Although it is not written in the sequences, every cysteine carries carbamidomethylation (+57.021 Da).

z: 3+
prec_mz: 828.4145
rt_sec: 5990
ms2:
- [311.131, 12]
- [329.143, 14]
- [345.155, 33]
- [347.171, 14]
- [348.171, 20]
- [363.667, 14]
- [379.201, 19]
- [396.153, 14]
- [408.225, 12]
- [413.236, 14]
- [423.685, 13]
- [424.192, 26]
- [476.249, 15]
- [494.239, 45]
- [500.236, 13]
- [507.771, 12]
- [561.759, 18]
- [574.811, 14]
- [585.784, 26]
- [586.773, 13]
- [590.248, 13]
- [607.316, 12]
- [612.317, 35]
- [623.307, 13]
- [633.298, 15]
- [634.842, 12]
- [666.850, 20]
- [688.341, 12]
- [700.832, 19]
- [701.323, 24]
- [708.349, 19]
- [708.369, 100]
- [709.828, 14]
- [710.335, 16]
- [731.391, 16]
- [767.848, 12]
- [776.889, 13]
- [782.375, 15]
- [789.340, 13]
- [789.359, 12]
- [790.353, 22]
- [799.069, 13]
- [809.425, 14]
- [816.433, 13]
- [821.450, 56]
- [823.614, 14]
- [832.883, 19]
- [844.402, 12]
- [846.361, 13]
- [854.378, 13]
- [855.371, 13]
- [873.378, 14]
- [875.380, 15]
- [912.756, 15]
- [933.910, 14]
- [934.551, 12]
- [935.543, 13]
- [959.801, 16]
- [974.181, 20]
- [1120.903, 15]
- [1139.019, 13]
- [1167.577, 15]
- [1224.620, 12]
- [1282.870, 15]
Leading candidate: AM[Oxidation]LEEAQGPINFTMLLTLFGDR
Confidence: highly likely, 90%
Modifications: oxidation on M2
Chemical formula: C110H175N27O34S2
Matched intensity: 28%
Backbone bonds with an ion: 9 of 21
Identified fragments:
347.171 → y3 +GDR
494.239 → y4 +F
607.316 → y5 +L
708.369 → y6 +T
821.450 → y7 +L
934.551 → y8 +L
590.248 → b5
789.340 → b7 +AQ
846.361 → b8 +G
574.811 → y10-H2O²⁺
329.143 → internal-EAQ
476.249 → internal-INFT

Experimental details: The sample derives from Adineta vaga. Sample conditions: material: whole animal soluble protein extract. Peptides were generated by digestion with trypsin. These spectra were measured on timsTOF Pro.